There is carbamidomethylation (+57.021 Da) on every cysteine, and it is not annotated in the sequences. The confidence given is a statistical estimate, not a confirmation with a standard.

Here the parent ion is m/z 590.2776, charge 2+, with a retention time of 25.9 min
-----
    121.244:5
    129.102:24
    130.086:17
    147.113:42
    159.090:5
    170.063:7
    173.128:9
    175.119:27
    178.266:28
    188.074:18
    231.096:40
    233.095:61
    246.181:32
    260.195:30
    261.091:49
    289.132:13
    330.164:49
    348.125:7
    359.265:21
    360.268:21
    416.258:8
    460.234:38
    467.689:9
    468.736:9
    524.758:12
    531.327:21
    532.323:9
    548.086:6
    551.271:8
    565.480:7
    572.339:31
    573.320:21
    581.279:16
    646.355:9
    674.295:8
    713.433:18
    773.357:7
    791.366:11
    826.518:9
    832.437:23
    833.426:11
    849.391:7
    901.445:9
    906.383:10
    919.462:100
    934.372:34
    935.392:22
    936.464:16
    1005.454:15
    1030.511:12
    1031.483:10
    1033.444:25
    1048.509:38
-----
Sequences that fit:
#1 MESWDREVK [secure]
Modifications: none; Elemental formula: C50H78N14O17S; Monoisotopic mass: 1178.5390 Da; Error: +1.4 ppm; Explained intensity: 56%; Protein match: NADH dehydrogenase [ubiquinone] 1 beta subcomplex subunit 9 (Ndufb9, Q9CQJ8); Position in protein: 130-138; Protein's organism: Mus musculus; Neutral mass: 1178.541 Da
Annotation:
-----
    121.244:5 "n/a"
    129.102:24 "y1-H2O+"
    130.086:17 "y1-NH3+"
    147.113:42 "y1+"
    159.090:5 "Imm-W"
    170.063:7 "n/a"
    173.128:9 "n/a"
    175.119:27 "n/a"
    178.266:28 "n/a"
    188.074:18 "n/a"
    231.096:40 "n/a"
    233.095:61 "a2+"
    246.181:32 "y2+"
    260.195:30 "n/a"
    261.091:49 "b2+"
    289.132:13 "n/a"
    330.164:49 "n/a"
    348.125:7 "b3+"
    359.265:21 "n/a"
    360.268:21 "n/a"
    416.258:8 "n/a"
    460.234:38 "y7++"
    467.689:9 "b7++"
    468.736:9 "n/a"
    524.758:12 "y8++"
    531.327:21 "y4+"
    532.323:9 "n/a"
    548.086:6 "n/a"
    551.271:8 "n/a"
    565.480:7 "n/a"
    572.339:31 "n/a"
    573.320:21 "n/a"
    581.279:16 "prec-H2O++"
    646.355:9 "y5+"
    674.295:8 "n/a"
    713.433:18 "n/a"
    773.357:7 "n/a"
    791.366:11 "n/a"
    826.518:9 "n/a"
    832.437:23 "y6+"
    833.426:11 "n/a"
    849.391:7 "n/a"
    901.445:9 "y7-H2O+"
    906.383:10 "a7+"
    919.462:100 "y7+"
    934.372:34 "b7+"
    935.392:22 "n/a"
    936.464:16 "n/a"
    1005.454:15 "a8+"
    1030.511:12 "y8-H2O+"
    1031.483:10 "y8-NH3+"
    1033.444:25 "b8+"
    1048.509:38 "y8+"
-----

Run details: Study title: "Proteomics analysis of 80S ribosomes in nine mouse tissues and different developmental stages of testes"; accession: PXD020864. The origin of the sample is Mus musculus. Sample details: material: kidney; time: adult; extract: 80S ribosome (monosome) proteins. Peptides were generated by digestion with trypsin. Instrument: Orbitrap Fusion Lumos, HCD.